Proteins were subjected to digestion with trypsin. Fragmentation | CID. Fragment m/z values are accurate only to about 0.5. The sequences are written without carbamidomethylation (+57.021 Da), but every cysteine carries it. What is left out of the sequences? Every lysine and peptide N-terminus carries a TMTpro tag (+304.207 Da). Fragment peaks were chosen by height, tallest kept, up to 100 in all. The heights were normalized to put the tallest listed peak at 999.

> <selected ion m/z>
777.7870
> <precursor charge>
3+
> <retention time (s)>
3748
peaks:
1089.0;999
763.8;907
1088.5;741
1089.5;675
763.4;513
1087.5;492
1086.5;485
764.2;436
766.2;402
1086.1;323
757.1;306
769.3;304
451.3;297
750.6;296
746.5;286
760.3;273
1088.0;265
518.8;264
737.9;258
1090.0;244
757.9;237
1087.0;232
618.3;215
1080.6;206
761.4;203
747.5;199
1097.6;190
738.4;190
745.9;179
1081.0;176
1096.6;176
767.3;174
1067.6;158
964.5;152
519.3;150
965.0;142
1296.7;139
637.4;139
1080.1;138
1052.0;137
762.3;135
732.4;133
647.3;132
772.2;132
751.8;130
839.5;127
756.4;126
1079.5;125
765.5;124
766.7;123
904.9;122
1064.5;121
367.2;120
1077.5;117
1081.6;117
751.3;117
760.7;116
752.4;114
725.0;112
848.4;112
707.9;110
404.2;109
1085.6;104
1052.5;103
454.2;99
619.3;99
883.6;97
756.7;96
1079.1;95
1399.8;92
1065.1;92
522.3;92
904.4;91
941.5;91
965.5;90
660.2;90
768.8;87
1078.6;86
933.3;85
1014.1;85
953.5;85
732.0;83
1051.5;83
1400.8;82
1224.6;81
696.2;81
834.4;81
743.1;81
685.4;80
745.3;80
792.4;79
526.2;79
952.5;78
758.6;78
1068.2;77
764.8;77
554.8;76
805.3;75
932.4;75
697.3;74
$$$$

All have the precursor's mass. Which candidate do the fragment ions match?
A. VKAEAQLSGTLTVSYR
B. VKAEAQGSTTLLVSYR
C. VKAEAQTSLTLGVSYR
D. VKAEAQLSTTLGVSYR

Option B, VKAEAQGSTTLLVSYR. For the b and y ions, the match counts are 13 for A, 15 for B, 11 for C and 11 for D.

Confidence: 0.99
Fragment ions: 404.2 [b1] | 518.8 [b4^2] | 554.8 [b5^2] | 637.4 [y5] | 750.6 [y6] | 834.4 [y7-NH3] | 952.5 [y8] | 964.5 [y15^2] | 1079.1 [b15^2] | 1096.6 [y10] | 1224.6 [y11]